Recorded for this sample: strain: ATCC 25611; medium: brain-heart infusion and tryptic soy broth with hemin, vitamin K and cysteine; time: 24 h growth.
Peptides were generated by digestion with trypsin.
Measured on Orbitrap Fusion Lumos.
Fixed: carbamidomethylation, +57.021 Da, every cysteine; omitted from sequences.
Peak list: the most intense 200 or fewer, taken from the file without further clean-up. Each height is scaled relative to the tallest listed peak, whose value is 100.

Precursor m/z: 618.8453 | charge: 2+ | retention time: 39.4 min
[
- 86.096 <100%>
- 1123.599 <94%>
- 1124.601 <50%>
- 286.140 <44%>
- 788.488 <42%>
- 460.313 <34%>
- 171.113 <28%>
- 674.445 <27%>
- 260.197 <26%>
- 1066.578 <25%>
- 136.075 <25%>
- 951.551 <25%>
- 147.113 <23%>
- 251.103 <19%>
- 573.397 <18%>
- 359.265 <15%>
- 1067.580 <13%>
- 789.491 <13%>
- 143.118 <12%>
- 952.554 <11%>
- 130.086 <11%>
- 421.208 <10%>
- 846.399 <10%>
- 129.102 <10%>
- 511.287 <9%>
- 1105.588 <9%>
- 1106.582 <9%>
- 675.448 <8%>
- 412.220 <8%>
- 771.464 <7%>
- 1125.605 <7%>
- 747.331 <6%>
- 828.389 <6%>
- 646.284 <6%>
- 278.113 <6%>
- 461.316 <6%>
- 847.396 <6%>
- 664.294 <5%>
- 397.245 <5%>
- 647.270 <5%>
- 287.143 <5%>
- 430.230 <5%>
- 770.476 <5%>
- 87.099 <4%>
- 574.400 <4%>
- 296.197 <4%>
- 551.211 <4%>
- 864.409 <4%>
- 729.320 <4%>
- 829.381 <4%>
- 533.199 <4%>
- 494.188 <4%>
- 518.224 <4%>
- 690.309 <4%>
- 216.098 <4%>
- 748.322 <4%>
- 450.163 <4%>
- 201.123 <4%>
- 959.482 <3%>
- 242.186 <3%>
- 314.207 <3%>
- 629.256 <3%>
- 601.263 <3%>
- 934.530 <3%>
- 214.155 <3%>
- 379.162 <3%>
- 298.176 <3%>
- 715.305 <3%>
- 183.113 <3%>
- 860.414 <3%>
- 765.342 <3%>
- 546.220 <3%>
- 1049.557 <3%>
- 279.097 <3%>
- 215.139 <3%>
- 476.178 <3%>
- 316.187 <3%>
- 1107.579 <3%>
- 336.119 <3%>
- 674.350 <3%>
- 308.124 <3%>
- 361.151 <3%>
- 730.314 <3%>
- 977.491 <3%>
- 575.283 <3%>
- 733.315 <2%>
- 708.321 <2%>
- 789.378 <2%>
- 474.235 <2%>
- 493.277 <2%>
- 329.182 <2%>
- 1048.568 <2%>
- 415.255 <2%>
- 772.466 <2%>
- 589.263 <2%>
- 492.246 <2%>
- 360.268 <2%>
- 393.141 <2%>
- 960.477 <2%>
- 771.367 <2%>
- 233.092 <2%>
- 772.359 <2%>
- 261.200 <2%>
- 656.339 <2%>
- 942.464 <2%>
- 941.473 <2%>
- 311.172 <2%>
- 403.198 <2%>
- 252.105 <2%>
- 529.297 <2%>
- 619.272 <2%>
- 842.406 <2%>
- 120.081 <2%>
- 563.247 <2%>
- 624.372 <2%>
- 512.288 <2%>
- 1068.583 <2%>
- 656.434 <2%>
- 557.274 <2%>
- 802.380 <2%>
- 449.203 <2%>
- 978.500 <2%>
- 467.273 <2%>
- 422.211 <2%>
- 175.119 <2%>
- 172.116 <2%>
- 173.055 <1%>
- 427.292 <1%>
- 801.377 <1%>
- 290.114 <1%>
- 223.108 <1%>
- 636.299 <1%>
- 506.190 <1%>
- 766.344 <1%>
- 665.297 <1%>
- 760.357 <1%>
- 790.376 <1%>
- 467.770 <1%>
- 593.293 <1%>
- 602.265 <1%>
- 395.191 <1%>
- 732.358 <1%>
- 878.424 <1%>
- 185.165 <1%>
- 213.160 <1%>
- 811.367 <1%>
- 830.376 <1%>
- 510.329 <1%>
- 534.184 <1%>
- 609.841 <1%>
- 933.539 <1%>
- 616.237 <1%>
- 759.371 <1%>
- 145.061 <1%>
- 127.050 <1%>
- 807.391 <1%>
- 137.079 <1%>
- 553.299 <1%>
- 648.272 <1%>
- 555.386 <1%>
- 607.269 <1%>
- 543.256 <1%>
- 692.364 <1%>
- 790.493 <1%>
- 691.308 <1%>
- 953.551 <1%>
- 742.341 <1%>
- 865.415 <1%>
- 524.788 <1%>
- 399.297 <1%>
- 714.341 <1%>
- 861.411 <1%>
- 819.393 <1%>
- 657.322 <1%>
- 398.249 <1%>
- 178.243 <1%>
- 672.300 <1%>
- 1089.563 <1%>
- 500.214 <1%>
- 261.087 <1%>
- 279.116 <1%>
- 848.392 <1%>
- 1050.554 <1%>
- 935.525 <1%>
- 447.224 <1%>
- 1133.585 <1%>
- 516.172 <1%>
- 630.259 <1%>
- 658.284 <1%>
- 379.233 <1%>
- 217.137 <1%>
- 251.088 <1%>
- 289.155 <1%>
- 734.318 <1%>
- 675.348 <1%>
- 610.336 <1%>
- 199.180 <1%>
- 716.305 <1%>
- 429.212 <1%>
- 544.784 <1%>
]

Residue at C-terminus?
Lysine (K).

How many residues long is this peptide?
11 residues.

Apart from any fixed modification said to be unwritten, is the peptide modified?
None.

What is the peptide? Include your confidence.
* IGDYNTLTVLK (secure, 99%)

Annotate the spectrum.
Imm-L/I at 86.096; y(10) at 1123.599; y(10)+i at 1124.601; b(3) at 286.140; y(7) at 788.488; y(4) at 460.313; b(2) at 171.113; y(6) at 674.445; y(2) at 260.197; y(9) at 1066.578; Imm-Y at 136.075; y(8) at 951.551; y(1) at 147.113; int DY-CO at 251.103; y(5) at 573.397; y(3) at 359.265; y(9)+i at 1067.580; y(7)+i at 789.491; a(2) at 143.118; y(8)+i at 952.554; y(1)-NH3 at 130.086; a(4) at 421.208; y(1)-H2O at 129.102; y(10)-H2O at 1105.588; y(10)-H2O+i at 1106.582; y(6)+i at 675.448; y(7)-NH3 at 771.464; y(10)+2i at 1125.605; b(6)-H2O at 646.284; int YN at 278.113; y(4)+i at 461.316; b(6) at 664.294; b(6)-NH3 at 647.270; b(3)+i at 287.143; int NTLT at 430.230; y(7)-H2O at 770.476; Imm-L/I+i at 87.099; y(5)+i at 574.400; int LTV-H2O at 296.197; int DYNT at 494.188; int NT at 216.098; int GDYN at 450.163; int TV at 201.123; b(9)-H2O at 959.482; y(2)-H2O at 242.186; int LTV at 314.207; y(8)-NH3 at 934.530; int YNT at 379.162; int TLT-H2O at 298.176; int TV-H2O at 183.113; b(8)-H2O at 860.414; b(5)-NH3 at 546.220; y(9)-NH3 at 1049.557; int DY at 279.097; int TL at 215.139; int TLT at 316.187; y(10)-H2O+2i at 1107.579; int GDY at 336.119; int YNT-H2O at 361.151; b(9) at 977.491; int NTL at 329.182; y(9)-H2O at 1048.568; int TLTV at 415.255; y(7)-NH3+i at 772.466; int YNTL at 492.246; y(3)+i at 360.268; int DYN at 393.141; b(9)-H2O+i at 960.477; y(2)+i at 261.200; int NTL-H2O at 311.172; int DY-CO+i at 252.105; b(5) at 563.247; y(9)+2i at 1068.583; y(6)-H2O at 656.434; b(4) at 449.203; b(9)+i at 978.500; y(8)-H2O(2+) at 467.273; a(4)+i at 422.211; b(2)+i at 172.116; int GD at 173.055; int LTVL at 427.292; a(6) at 636.299; b(6)+i at 665.297; b(7)-NH3 at 760.357; b(8) at 878.424; int VL-CO at 185.165; int VL at 213.160; parent-H2O(2+) at 609.841; y(8)-H2O at 933.539; b(7)-H2O at 759.371; int GD-CO at 145.061; Imm-Y+i at 137.079; y(10)-H2O(2+) at 553.299; b(6)-NH3+i at 648.272; y(5)-H2O at 555.386; y(7)+2i at 790.493; y(8)+2i at 953.551; y(9)-H2O(2+) at 524.788; b(8)-H2O+i at 861.411; int YN+i at 279.116; y(9)-NH3+i at 1050.554; y(8)-NH3+i at 935.525

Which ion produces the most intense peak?
The annotation at m/z 86.096 is Imm-L/I, which stands for the immonium ion of leucine or isoleucine.

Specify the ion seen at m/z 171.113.
That peak, m/z 171.113, is b(2): the first 2 residues (IG), charge 1+.

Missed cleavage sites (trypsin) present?
No, none.